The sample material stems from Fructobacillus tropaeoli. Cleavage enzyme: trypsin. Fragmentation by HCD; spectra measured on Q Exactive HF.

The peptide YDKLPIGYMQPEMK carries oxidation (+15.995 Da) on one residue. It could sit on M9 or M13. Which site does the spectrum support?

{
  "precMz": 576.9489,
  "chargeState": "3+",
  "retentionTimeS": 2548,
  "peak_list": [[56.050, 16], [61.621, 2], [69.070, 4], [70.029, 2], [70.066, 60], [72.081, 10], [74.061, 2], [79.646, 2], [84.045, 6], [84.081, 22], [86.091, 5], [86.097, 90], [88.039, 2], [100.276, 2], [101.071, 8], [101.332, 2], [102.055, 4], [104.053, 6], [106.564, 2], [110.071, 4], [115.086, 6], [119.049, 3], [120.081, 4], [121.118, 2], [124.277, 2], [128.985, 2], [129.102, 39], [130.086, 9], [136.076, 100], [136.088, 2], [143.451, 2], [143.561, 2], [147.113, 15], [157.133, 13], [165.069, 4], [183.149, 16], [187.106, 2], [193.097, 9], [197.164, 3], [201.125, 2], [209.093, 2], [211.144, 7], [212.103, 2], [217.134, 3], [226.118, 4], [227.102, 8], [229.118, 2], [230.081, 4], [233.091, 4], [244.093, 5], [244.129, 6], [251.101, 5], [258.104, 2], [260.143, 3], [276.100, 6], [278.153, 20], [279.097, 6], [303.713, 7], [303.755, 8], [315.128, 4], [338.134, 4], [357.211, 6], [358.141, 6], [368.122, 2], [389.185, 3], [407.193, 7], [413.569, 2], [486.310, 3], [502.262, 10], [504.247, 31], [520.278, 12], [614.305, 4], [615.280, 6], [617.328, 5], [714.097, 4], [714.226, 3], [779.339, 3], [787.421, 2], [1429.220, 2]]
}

Assigned site M9: YDKLPIGYM[Oxidation]QPEMK. There is a fit between y2 at 278.153 and y4 at 504.247 and M9, and none between y2 at 278.153 and y4 at 504.247 and M13.

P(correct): 0.99
Annotated peaks:
mz,ion
147.113,y1
74.061,y1²⁺
278.153,y2
504.247,y4
779.339,y6
279.097,b2
407.193,b3
520.278,b4
617.328,b5
129.102,y1-H2O
130.086,y1-NH3
260.143,y2-H2O
614.305,y5-H2O
615.280,y5-NH3
389.185,b3-H2O
502.262,b4-H2O
251.101,a2
183.149,int(LP-CO)
209.093,int(PE-H2O)
211.144,int(LP)
226.118,int(QP)
227.102,int(PE)
244.129,int(DK)
276.100,int(M[Oxidation]Q)
357.211,int(DKL)
358.141,int(PEM)
70.066,imm(P)
84.045,imm(E-H2O)
84.081,imm(K-NH3)
86.097,imm(L/I)
88.039,imm(D)
101.071,imm(Q)
102.055,imm(E)
104.053,imm(M)
136.076,imm(Y)